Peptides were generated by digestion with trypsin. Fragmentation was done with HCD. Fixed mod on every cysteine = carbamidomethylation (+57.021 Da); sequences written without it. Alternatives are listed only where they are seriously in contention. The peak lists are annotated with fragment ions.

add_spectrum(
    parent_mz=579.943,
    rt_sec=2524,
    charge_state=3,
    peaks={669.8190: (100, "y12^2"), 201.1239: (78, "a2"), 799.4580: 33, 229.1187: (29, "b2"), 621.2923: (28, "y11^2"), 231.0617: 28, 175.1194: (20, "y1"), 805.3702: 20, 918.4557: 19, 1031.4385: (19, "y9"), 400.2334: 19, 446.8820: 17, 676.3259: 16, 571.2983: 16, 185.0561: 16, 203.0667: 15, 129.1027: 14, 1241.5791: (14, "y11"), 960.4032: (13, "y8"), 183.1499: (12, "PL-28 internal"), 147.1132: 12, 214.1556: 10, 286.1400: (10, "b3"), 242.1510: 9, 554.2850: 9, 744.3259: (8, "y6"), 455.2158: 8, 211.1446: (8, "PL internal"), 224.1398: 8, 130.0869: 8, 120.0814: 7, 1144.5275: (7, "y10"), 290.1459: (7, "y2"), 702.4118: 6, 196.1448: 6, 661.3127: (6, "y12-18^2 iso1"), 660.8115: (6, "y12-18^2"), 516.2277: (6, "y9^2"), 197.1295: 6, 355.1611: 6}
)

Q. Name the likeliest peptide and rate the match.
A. DLGNPPLASESTHEDR, probability 99%